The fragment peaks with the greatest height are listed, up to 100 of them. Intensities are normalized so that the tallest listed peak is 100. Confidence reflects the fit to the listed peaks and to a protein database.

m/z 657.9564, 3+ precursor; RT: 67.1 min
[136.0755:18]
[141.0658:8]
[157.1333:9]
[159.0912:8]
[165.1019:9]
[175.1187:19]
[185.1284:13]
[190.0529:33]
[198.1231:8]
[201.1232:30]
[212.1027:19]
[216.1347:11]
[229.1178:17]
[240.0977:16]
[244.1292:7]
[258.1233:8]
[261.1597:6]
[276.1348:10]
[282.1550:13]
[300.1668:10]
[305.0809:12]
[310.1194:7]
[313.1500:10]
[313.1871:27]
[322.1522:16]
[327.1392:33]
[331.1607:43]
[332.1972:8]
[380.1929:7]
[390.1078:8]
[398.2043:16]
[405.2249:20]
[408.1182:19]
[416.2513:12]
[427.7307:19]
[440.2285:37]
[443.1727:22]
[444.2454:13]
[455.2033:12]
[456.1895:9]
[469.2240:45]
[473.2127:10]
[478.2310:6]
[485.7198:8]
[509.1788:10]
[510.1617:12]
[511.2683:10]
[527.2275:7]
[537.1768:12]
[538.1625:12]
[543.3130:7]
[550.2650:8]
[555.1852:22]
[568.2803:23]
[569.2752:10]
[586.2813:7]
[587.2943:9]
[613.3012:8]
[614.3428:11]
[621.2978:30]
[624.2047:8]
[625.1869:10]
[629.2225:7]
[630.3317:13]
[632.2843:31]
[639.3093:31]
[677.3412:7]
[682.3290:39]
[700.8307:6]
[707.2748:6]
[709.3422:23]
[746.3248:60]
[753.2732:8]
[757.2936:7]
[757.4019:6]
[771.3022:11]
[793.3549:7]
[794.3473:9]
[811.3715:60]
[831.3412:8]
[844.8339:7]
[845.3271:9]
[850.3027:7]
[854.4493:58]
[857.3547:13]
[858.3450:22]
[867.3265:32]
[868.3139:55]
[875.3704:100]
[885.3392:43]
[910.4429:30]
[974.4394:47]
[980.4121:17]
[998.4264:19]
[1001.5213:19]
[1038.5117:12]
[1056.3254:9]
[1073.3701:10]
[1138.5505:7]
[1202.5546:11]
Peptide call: QQC[+47.9847]FSKDIVENYFM[+15.9949]R
Est. probability: 0.90
Next best: nothing close
Molecular formula: C84H126N22O29S2; Calculated mass: 1970.8502 Da; Share of listed intensity explained: 57%; Measured neutral mass: 1970.847 Da; Order not fixed by the main ion series: Q1-C3, S5-K6
Fragment assignments: 175.12 -> y1 +R, 322.15 -> y2 +M[+15.9949], 469.22 -> y3 +F, 632.28 -> y4 +Y, 746.32 -> y5 +N, 875.37 -> y6 +E, 974.44 -> y7 +V, 1202.55 -> y9 +DI, 709.34 -> y11²⁺ +SK, 408.12 -> b3 +QQC[+47.9847], 555.19 -> b4 +F, 885.34 -> b7 +SKD, 443.17 -> b7²⁺, 998.43 -> b8 +I, 405.22 -> y3-CH4SO, 682.33 -> y5-CH4SO, 811.37 -> y6-CH4SO, 857.35 -> y6-H2O, 858.35 -> y6-NH3, 910.44 -> y7-CH4SO, 1138.55 -> y9-CH4SO, 677.34 -> y11-CH4SO²⁺, 700.83 -> y11-NH3²⁺, 240.10 -> b2-NH3, 390.11 -> b3-H2O, 537.18 -> b4-H2O, 538.16 -> b4-NH3, 624.20 -> b5-H2O, 625.19 -> b5-NH3, 867.33 -> b7-H2O, 868.31 -> b7-NH3, 980.41 -> b8-H2O, 198.12 -> internal-SK-H2O, 201.12 -> internal-DI-CO, 216.13 -> internal-SK, 229.12 -> internal-DI, 244.13 -> internal-KD, 313.15 -> internal-SKD-H2O, 331.16 -> internal-SKD, 444.25 -> internal-SKDI, 478.23 -> internal-FSKD, 136.08 -> imm. Y

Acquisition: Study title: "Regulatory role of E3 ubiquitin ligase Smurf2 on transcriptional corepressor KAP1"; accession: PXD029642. The sample derives from Homo sapiens. The digesting enzyme was trypsin. Instrument: Q Exactive; fragmentation: HCD.